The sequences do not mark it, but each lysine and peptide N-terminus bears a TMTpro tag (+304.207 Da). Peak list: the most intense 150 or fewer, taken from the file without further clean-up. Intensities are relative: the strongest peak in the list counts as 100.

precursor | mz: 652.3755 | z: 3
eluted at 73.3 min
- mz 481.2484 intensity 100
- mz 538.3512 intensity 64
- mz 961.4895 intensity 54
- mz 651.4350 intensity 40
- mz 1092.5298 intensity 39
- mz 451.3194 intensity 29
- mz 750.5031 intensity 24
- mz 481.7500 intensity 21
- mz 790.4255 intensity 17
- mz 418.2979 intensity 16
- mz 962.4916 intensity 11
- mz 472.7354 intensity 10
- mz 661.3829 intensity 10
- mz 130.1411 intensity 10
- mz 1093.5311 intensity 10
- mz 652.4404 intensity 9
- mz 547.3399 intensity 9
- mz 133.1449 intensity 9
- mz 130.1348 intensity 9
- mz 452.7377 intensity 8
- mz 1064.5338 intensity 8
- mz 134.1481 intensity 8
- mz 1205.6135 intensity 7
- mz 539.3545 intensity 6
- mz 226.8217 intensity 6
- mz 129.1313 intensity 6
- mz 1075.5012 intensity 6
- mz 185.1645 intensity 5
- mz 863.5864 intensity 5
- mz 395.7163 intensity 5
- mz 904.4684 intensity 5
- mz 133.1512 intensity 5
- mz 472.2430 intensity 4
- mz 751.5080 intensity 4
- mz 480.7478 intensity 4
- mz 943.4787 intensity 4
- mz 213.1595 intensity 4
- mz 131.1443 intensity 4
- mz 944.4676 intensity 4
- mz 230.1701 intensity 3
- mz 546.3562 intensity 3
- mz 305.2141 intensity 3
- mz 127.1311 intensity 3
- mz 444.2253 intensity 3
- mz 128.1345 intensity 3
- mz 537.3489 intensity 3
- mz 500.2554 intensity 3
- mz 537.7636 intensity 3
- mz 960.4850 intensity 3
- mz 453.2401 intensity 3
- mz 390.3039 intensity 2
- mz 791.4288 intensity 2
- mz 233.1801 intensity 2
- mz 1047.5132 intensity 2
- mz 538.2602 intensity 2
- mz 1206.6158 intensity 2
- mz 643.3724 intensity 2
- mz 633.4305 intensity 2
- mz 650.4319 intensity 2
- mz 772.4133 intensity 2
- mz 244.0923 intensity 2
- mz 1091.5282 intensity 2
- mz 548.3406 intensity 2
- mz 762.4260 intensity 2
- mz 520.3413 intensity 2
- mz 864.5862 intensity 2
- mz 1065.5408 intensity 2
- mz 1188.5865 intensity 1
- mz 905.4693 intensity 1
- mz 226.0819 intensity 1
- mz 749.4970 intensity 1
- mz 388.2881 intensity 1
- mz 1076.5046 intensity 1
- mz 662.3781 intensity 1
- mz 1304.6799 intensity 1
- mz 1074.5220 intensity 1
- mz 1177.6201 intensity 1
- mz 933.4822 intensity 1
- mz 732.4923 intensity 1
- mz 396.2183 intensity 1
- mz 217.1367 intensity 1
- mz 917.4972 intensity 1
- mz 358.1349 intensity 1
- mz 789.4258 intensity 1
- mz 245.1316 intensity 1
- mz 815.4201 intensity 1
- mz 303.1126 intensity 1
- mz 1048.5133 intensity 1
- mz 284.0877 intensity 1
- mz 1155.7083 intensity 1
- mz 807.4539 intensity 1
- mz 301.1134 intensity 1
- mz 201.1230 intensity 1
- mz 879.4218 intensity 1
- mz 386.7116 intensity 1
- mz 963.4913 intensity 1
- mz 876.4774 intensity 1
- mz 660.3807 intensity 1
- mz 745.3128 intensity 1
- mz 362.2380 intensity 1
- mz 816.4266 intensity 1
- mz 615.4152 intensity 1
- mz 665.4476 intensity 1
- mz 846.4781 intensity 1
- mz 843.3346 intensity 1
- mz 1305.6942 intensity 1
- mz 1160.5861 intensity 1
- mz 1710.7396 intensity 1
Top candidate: IENENGMIVLSK
Chance of being right: 99%
Mods: only the fixed ones
Chemical formula: C73[13C]14H149N17[15N]4O26S
Mass error: -0.4 ppm
Backbone bonds with an ion: 11 of 11
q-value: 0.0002
From protein: Small ribosomal subunit protein bS1 (rpsA, Q6MP05)
Location: 109-120
Taxon: Bdellovibrio bacteriovorus
Interpreted peaks: reporter ion at 127.1311, reporter ion at 128.1345, reporter ion at 129.1313, reporter ion at 130.1348, reporter ion at 130.1411, reporter ion at 131.1443, reporter ion at 133.1449, reporter ion at 133.1512, reporter ion at 134.1481, internal-IV-CO at 185.1645, internal-LS at 201.1230, internal-IV at 213.1595, internal-MI-CO at 217.1367, internal-EN-H2O at 226.0819, internal-EN at 244.0923, internal-MI at 245.1316, internal-ENG at 301.1134, internal-NGM at 303.1126, cleaved tag at 305.2141, internal-NEN at 358.1349, a1 at 390.3039, b1 at 418.2979, y1 at 451.3194, y2-H2O at 520.3413, y2 at 538.3512, y2 13C at 539.3545, b2 at 547.3399, b2 13C at 548.3406, y3-H2O at 633.4305, b3-H2O at 643.3724, b3 at 661.3829, y4-H2O at 732.4923, y4 at 750.5031, y4 13C at 751.5080, a4 at 762.4260, b4-H2O at 772.4133, b4 at 790.4255, b4 13C at 791.4288, y5 at 863.5864, y5 13C at 864.5862, a5 at 876.4774, b5 at 904.4684, b5 13C at 905.4693, b6-H2O at 943.4787, b6-NH3 at 944.4676, b6 at 961.4895, b6 13C at 962.4916, b6 13C2 at 963.4913, a7 at 1064.5338, a7 13C at 1065.5408, b7-H2O at 1074.5220, b7-NH3 at 1075.5012, b7-NH3 13C at 1076.5046, b7 at 1092.5298, b7 13C at 1093.5311, a8 at 1177.6201, b8-NH3 at 1188.5865, b8 at 1205.6135, b8 13C at 1206.6158, b9 at 1304.6799, b9 13C at 1305.6942

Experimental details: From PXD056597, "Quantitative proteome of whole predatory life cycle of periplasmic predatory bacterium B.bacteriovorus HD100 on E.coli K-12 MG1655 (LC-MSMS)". The sample derives from Bdellovibrio bacteriovorus HD100. Recorded for this sample: strain: HD100 and K-12 MG1655; material: cell pellet; genotype: wild type; medium: Ca/HEPES buffer. Proteolytic enzyme: trypsin. Instrument = Orbitrap Fusion Lumos.